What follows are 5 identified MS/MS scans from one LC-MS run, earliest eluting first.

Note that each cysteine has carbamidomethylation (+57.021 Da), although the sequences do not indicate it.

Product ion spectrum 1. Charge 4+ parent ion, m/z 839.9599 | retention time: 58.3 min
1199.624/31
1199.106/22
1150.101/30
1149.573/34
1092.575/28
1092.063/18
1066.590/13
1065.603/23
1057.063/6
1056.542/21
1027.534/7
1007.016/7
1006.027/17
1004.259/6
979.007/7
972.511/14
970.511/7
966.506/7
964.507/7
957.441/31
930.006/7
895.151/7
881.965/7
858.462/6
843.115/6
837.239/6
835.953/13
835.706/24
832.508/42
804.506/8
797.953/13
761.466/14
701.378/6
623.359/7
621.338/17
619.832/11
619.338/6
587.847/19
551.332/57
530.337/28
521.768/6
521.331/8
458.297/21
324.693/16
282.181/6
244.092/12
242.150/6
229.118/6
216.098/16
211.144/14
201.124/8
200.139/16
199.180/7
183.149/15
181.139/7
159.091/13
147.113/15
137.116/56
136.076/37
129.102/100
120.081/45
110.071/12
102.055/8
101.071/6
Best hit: RSPPIPLAKVDATAETDLAKRFDVSGYPTLK (prob. 90%)
Interpreted peaks: 102.055 = immonium E; 120.081 = immonium F; 129.102 = y_1-H2O+; 136.076 = immonium Y; 147.113 = y_1+; 183.149 = int PI-CO; 200.139 = int AK; 201.124 = int DL-CO; 211.144 = int PI; 229.118 = int DL; 282.181 = int PLA; 324.693 = b_6++; 458.297 = y_4+; 521.331 = b_10-H2O++; 530.337 = b_10++; 551.332 = b_5+; 587.847 = b_11++; 623.359 = b_12++; 761.466 = b_7+; 797.953 = y_14++; 804.506 = a_8+; 832.508 = b_8+; 835.706 = parent-NH3++++; 835.953 = parent-NH3++++ isotope; 881.965 = b_17++; 930.006 = b_18-NH3++; 970.511 = y_17++; 1006.027 = y_18++; 1056.542 = y_19++; 1092.063 = y_20++; 1149.573 = y_21++; 1199.106 = y_22++

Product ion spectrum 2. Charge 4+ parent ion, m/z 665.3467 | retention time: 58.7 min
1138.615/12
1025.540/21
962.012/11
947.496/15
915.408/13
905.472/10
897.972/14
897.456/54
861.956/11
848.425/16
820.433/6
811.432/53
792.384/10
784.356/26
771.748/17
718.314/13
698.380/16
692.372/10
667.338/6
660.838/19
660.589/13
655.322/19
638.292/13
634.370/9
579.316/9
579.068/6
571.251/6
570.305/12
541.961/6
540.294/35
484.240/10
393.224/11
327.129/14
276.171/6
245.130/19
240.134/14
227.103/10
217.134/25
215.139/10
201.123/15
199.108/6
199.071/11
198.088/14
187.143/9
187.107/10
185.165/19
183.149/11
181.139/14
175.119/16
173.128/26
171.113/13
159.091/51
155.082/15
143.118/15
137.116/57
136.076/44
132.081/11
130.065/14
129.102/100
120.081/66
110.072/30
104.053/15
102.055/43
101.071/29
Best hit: QSEPFFKATPEEKLKLEDFFAR via the M+1 peak (prob. 90%)
Interpreted peaks: 101.071 = a_1+; 102.055 = immonium E; 120.081 = immonium F; 175.119 = y_1+; 198.088 = b_2-H2O+; 199.071 = b_2-NH3+; 327.129 = b_3-H2O+; 393.224 = y_3+; 484.240 = int PEEK; 540.294 = y_4+; 571.251 = b_5-H2O+; 638.292 = y_5-NH3+; 655.322 = y_5+; 660.589 = parent-H2O++++; 660.838 = parent-NH3++++; 692.372 = int PFFKAT; 698.380 = y_11++; 718.314 = b_6-H2O+; 771.748 = y_19+++; 784.356 = y_6+; 811.432 = y_13++; 861.956 = y_14++; 897.456 = y_7+; 1025.540 = y_8+; 1138.615 = y_9+

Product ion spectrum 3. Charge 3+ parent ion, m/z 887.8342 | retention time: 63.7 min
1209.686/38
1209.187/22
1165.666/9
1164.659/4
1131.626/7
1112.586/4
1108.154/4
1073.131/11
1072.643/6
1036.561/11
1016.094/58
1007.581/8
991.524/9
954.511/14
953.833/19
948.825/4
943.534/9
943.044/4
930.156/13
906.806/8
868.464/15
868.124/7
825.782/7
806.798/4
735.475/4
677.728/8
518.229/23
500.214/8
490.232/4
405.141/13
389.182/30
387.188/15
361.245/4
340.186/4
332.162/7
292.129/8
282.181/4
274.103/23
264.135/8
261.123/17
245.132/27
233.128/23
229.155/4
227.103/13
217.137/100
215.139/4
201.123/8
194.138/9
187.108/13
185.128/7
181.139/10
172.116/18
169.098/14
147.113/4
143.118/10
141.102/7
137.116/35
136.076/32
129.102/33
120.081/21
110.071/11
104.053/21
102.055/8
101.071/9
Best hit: MISDAIPELKASIKKGEDFVKTLK (prob. 90%)
Interpreted peaks: 102.055 = immonium E; 104.053 = immonium M; 120.081 = immonium F; 129.102 = y_1-H2O+; 147.113 = y_1+; 217.137 = a_2+; 245.132 = b_2+; 274.103 = int SDA; 282.181 = int AIP; 332.162 = b_3+; 340.186 = int IPE; 361.245 = y_3+; 387.188 = int ISDA; 490.232 = a_5+; 500.214 = b_5-H2O+; 518.229 = b_5+; 735.475 = y_6+; 1007.581 = y_18-NH3++; 1016.094 = y_18++; 1036.561 = y_9+; 1072.643 = y_19++; 1108.154 = y_20++; 1164.659 = y_10+; 1165.666 = y_21++; 1209.187 = y_22++; 1209.686 = y_22++ isotope

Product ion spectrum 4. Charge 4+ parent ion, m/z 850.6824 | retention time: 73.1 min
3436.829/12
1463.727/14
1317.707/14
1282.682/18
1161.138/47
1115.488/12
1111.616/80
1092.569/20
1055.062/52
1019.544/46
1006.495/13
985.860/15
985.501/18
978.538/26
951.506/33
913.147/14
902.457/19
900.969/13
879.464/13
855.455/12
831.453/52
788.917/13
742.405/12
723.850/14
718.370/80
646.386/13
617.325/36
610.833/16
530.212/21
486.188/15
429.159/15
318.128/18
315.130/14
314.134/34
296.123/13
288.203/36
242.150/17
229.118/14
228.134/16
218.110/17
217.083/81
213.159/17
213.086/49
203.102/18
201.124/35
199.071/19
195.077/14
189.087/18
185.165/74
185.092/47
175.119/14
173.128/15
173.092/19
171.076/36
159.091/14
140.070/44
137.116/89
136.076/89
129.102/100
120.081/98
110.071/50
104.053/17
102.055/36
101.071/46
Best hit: ETTDTDTADQVIASFKVLAGDKNFITAEELR via the M+1 peak (prob. 90%)
Interpreted peaks: 101.071 = immonium Q; 102.055 = a_1+; 120.081 = immonium F; 173.092 = int TA; 175.119 = y_1+; 185.165 = int VI-CO; 189.087 = int TD-CO; 199.071 = int TD-H2O; 203.102 = a_2+; 213.086 = b_2-H2O+; 213.159 = int VI; 217.083 = int TD; 228.134 = int QV; 242.150 = int LAG; 288.203 = y_2+; 314.134 = b_3-H2O+; 315.130 = int ADQ; 318.128 = int TTD; 429.159 = b_4-H2O+; 530.212 = b_5-H2O+; 610.833 = y_10++; 617.325 = y_5+; 718.370 = y_6+; 723.850 = y_13-NH3++; 788.917 = y_14++; 831.453 = y_7+; 855.455 = y_23+++; 978.538 = y_8+; 1019.544 = y_18++; 1055.062 = y_19++; 1092.569 = y_9+; 1111.616 = y_20++; 1161.138 = y_21++; 1282.682 = y_23++; 1463.727 = y_13+

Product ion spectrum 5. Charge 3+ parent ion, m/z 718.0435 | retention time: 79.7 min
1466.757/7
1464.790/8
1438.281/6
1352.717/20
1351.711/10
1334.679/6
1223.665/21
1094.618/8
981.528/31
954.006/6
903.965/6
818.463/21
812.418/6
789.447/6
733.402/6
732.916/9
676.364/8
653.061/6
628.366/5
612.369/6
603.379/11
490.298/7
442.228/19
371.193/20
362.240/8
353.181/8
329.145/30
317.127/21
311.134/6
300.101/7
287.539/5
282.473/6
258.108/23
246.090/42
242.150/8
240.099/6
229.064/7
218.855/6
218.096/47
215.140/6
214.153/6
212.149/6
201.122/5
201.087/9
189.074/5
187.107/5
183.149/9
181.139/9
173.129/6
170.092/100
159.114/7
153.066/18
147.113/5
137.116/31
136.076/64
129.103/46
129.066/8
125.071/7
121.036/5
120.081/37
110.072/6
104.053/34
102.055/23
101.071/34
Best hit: NMAEQIIQEIYSQIQSKK via the M+1 peak (prob. 85%) / anything else (prob. 15%)
Interpreted peaks: 101.071 = immonium Q; 102.055 = immonium E; 104.053 = immonium M; 129.103 = y_1-H2O+; 136.076 = immonium Y; 147.113 = y_1+; 218.096 = a_2+; 229.064 = b_2-NH3+; 246.090 = b_2+; 300.101 = b_3-NH3+; 311.134 = int AEQ-H2O; 317.127 = b_3+; 329.145 = int AEQ; 353.181 = int EQI-H2O; 362.240 = y_3+; 371.193 = int EQI; 442.228 = int AEQI; 490.298 = y_4+; 603.379 = y_5+; 676.364 = y_11++; 789.447 = y_13++; 818.463 = y_7+; 981.528 = y_8+; 1094.618 = y_9+; 1223.665 = y_10+; 1334.679 = y_11-NH3+; 1351.711 = y_11+; 1352.717 = y_11+ isotope; 1464.790 = y_12+

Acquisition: organism=Homo sapiens. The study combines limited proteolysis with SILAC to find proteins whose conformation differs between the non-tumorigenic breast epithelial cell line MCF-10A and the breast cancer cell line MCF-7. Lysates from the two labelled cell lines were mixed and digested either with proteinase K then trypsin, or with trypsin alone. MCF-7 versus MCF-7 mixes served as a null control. Enzymatic digestion was performed using trypsin. Fragmentation was done with HCD.